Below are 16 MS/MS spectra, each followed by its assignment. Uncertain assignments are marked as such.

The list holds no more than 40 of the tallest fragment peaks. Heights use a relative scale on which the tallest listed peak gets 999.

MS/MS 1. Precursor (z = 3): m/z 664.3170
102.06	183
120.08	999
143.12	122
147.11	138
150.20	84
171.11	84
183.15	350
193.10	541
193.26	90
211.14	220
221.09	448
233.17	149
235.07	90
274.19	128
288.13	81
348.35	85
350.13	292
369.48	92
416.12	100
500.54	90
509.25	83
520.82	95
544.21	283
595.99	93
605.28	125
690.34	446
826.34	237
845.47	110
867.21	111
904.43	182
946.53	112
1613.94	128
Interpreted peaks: nothing assigned
Match: unidentified
Precursor neutral mass: 1989.929 Da

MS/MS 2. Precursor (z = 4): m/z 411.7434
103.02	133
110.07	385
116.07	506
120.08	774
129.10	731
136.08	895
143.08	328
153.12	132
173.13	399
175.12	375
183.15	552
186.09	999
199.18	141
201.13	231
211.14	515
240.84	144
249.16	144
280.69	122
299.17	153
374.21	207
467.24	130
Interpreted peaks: nothing assigned
Match: unidentified
Precursor neutral mass: 1642.944 Da

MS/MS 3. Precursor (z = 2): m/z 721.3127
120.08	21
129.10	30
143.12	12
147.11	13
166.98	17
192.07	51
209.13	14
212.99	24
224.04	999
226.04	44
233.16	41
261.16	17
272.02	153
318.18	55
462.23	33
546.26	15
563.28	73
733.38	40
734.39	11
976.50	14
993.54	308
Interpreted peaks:
mz,ion
147.11,y1
261.16,y2
129.10,y1-H2O
120.08,immonium F
Match: [-17.0265]-QFYDYHSWANK
Reliability: uncertain, 50%
Alternative assignments: other (uncertain, 50%)
Precursor neutral mass: 1440.611 Da

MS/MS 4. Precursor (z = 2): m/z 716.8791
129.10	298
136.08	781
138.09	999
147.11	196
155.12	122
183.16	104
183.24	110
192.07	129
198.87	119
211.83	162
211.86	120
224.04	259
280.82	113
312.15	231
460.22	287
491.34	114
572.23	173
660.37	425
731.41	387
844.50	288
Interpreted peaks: nothing assigned
Match: unassigned
Precursor neutral mass: 1431.744 Da

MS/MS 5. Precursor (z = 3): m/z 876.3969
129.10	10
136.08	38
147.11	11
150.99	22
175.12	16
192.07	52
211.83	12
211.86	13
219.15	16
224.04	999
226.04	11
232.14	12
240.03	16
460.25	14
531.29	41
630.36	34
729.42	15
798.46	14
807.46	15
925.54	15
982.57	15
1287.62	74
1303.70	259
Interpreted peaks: nothing assigned
Match: no confident match
Precursor neutral mass: 2626.169 Da

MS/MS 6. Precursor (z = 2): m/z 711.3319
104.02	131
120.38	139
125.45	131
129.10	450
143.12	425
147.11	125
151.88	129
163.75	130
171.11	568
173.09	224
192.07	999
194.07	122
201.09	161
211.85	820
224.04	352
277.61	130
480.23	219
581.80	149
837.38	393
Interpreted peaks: nothing assigned
Match: not identified
Precursor neutral mass: 1420.649 Da

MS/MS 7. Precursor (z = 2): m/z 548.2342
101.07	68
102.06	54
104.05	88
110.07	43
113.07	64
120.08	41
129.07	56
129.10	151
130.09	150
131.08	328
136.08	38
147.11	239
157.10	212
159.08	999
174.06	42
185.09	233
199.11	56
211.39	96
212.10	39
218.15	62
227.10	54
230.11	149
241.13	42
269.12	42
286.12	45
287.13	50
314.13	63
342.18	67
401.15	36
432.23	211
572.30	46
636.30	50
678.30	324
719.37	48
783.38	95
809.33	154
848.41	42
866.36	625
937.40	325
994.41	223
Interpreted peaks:
mz,ion
147.11,y1
994.41,y9
129.10,y1-H2O
130.09,y1-NH3
102.06,immonium E
Match: TESEEAAGC[+71.0371]K
Reliability: uncertain, 55%
Alternative assignments: other (uncertain, 45%)
Precursor neutral mass: 1094.454 Da

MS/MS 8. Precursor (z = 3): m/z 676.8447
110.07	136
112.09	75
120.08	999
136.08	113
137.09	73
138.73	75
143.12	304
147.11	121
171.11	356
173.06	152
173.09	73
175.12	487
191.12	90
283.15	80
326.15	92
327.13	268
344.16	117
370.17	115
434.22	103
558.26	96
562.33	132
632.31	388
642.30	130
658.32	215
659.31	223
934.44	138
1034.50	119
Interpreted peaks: nothing assigned
Match: not identified
Precursor neutral mass: 2027.512 Da

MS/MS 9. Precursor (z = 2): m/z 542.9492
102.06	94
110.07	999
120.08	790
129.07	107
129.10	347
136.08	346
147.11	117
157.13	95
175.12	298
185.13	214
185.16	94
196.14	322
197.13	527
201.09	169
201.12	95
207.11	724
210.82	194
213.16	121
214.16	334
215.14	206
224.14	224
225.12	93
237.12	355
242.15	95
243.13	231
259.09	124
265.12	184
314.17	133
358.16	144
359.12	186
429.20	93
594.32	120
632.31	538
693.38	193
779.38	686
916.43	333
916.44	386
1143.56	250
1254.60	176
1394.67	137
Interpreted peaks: nothing assigned
Match: unidentified
Precursor neutral mass: 1083.884 Da

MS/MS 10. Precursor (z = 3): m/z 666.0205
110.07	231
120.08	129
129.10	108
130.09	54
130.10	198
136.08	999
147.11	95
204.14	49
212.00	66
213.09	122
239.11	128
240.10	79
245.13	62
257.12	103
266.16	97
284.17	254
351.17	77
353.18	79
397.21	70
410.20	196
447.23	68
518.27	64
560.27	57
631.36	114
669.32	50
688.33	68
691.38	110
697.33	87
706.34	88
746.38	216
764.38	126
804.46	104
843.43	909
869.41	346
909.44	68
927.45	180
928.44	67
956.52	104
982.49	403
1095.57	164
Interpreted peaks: nothing assigned
Match: unidentified
Precursor neutral mass: 1995.040 Da

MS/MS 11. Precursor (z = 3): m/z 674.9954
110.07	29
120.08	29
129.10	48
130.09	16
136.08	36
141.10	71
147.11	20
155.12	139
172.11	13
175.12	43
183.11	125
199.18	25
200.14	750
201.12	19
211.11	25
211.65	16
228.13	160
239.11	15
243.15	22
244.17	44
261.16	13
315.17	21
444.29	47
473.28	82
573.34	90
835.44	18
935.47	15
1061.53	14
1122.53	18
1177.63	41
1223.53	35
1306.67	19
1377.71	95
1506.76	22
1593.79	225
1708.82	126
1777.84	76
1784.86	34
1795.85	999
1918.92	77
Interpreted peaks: nothing assigned
Match: unknown
Precursor neutral mass: 2021.964 Da

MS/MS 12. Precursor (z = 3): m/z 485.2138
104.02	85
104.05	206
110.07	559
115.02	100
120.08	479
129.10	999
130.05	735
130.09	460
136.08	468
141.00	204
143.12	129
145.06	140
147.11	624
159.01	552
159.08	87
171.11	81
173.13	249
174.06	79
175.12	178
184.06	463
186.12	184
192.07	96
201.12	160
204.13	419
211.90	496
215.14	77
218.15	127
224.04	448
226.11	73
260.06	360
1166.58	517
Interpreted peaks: nothing assigned
Match: no peptide assigned
Precursor neutral mass: 1452.620 Da

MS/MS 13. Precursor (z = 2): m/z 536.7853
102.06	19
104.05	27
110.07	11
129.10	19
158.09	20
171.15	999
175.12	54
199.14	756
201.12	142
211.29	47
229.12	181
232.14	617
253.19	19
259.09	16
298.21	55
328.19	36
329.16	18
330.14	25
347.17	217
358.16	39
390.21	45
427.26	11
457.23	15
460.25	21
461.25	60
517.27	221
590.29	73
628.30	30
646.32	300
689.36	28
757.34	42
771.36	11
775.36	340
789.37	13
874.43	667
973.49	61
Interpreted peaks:
mz,ion
175.12,y1
517.27,y4
358.16,b3
457.23,b4
158.09,y1-NH3
102.06,a1
Match: EIDVVNEVR
Reliability: uncertain, 60%
Alternative assignments: other (uncertain, 40%)
Precursor neutral mass: 1071.556 Da

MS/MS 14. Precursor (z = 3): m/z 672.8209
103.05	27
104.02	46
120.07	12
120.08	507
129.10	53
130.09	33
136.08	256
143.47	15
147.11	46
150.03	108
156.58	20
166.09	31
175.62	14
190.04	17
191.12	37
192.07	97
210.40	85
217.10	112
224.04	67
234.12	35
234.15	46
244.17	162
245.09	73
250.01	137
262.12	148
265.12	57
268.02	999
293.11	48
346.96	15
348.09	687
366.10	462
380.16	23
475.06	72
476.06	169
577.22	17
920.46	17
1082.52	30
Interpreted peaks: nothing assigned
Match: no peptide assigned
Precursor neutral mass: 2015.441 Da

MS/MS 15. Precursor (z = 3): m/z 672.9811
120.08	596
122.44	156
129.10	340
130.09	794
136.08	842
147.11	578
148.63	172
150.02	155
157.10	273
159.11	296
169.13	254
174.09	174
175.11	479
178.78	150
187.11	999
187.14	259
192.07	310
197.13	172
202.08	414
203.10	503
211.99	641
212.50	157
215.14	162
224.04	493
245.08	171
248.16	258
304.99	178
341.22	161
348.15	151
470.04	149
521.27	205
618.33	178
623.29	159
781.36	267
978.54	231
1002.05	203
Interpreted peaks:
mz,ion
147.11,y1
521.27,y5
781.36,y7
202.08,b2
129.10,y1-H2O
130.09,y1-NH3
174.09,a2
Match: NSSTIDALSTM[+15.9949]VMEGSMVK
Reliability: uncertain, 55%
Alternative assignments: other (uncertain, 45%)
Precursor neutral mass: 2015.921 Da

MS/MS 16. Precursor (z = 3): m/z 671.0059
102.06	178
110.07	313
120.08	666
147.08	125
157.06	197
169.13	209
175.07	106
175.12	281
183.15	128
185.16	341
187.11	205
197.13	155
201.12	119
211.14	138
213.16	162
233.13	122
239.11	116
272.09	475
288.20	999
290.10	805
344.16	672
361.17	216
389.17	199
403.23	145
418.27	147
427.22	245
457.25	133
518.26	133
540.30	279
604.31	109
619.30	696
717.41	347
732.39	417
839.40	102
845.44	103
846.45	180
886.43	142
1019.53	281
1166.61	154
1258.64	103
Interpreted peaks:
mz,ion
175.12,y1
288.20,y2
403.23,y3
518.26,y4
619.30,y5
732.39,y6
1019.53,y9
1166.61,y10
175.07,b2
290.10,b3
389.17,b4
157.06,b2-H2O
272.09,b3-H2O
147.08,a2
361.17,a4
169.13,VP-CO internal
197.13,VP internal
201.12,SL internal
344.16,PVM[+15.9949] internal
457.25,PVM[+15.9949]I internal
604.31,PVM[+15.9949]IF internal
120.08,immonium F
Match: SSDVPVM[+15.9949]IFSSLITDDLR
Reliability: secure, 99%
Elemental formula: C87H143N21O31S
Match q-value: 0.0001
Taxon: Bacillus subtilis
Precursor neutral mass: 2009.996 Da

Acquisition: The biological source of the sample is Bacillus subtilis subsp. subtilis str. 168. The study maps protein–protein interactions in Bacillus subtilis by combining in-cell crosslinking MS, co-fractionation MS and AlphaFold-Multimer structure prediction. In this co-fractionation dataset, lysates of cells crosslinked in vivo with DSSO and of untreated cells (three replicates each) were separated by size exclusion chromatography and fractions analysed by label-free LC-MS/MS to compare co-elution profiles. The digestion used trypsin. What were the spectra measured on? Q Exactive.